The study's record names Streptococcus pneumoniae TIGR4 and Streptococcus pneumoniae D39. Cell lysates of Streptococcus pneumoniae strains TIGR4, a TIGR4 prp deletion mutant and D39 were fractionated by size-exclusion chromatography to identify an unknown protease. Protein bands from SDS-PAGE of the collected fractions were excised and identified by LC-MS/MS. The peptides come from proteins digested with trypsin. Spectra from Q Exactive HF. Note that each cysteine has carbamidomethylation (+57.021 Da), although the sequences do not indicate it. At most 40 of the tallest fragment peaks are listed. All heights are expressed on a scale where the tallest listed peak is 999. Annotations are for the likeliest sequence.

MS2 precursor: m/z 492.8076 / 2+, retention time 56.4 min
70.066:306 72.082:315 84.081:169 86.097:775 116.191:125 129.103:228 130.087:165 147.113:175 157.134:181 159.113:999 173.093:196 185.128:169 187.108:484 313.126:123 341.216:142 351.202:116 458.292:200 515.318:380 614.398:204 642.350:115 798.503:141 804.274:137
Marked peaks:
147.113	y1
458.292	y4
515.318	y5
614.398	y6
798.503	y8
187.108	b2
129.103	y1-H2O
130.087	y1-NH3
159.113	a2
157.134	int(IA-CO)
185.128	int(IA)
341.216	int(IAVG)
70.066	Imm-P
72.082	Imm-V
84.081	Imm-K-NH3
86.097	Imm-L/I
Leading candidate: SVIAVGPTLK [confident, 99%]
Modified residues: none | Theoretical neutral mass: 983.6015 Da | Matched intensity: 86% | Protein match: DNA-directed RNA polymerase subunit beta' (rpoC, Q04IK7) | Protein's organism: Streptococcus pneumoniae | Residues the ladder does not order: S1-V2, I3-A4, P7-L9